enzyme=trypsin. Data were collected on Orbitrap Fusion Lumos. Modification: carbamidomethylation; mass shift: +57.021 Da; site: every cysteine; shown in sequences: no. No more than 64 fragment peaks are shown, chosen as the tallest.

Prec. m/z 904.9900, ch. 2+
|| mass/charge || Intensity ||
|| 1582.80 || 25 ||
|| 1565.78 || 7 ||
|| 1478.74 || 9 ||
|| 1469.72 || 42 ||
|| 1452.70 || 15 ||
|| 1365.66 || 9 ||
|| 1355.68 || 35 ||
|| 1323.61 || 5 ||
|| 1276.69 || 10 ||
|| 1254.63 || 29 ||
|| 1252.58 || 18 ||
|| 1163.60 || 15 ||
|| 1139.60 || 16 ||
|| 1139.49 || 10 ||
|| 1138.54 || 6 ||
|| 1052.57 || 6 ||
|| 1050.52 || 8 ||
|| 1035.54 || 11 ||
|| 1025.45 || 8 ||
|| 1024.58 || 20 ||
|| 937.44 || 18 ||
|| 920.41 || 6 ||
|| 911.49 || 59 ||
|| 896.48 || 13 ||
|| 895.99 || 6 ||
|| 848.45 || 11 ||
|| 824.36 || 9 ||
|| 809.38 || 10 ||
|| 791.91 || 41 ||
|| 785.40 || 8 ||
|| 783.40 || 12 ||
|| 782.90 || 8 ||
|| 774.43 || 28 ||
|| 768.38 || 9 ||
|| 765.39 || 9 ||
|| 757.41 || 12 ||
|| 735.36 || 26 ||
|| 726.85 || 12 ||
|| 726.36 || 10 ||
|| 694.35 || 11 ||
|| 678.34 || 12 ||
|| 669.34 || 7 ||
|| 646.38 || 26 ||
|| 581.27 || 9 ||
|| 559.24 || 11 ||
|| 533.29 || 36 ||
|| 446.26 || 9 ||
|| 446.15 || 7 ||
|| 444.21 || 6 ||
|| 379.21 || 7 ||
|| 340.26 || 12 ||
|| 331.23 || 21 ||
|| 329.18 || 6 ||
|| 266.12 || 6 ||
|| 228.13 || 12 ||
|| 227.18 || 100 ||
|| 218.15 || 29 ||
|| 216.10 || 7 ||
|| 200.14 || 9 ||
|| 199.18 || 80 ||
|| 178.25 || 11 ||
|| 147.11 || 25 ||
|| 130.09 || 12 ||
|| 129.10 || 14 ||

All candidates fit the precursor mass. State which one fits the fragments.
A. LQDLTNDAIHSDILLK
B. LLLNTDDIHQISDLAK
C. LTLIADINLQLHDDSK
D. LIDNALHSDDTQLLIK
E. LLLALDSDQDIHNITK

Answer: B
A count of matched b and y ions gives 3 for A, 25 for B, 2 for C, 6 for D and 8 for E.

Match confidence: 0.99
Ions assigned:
* 147.11 = y1
* 218.15 = y2
* 331.23 = y3
* 446.26 = y4
* 533.29 = y5
* 646.38 = y6
* 774.43 = y7
* 911.49 = y8
* 1024.58 = y9
* 1139.60 = y10
* 1254.63 = y11
* 1355.68 = y12
* 678.34 = y12(2+)
* 1469.72 = y13
* 735.36 = y13(2+)
* 1582.80 = y14
* 791.91 = y14(2+)
* 848.45 = y15(2+)
* 227.18 = b2
* 340.26 = b3
* 785.40 = b7
* 1035.54 = b9
* 1163.60 = b10
* 1276.69 = b11
* 1478.74 = b13
* 129.10 = y1-H2O
* 130.09 = y1-NH3
* 200.14 = y2-H2O
* 757.41 = y7-NH3
* 669.34 = y12-H2O(2+)
* 1452.70 = y13-NH3
* 726.36 = y13-H2O(2+)
* 726.85 = y13-NH3(2+)
* 1565.78 = y14-NH3
* 782.90 = y14-H2O(2+)
* 783.40 = y14-NH3(2+)
* 768.38 = b7-NH3
* 199.18 = a2
* 895.99 = precursor-H2O(2+)
* 896.48 = precursor-NH3(2+)
* 216.10 = internal NT
* 228.13 = internal LN
* 266.12 = internal HQ
* 329.18 = internal LNT
* 379.21 = internal IHQ
* 444.21 = internal LNTD
* 446.15 = internal NTDD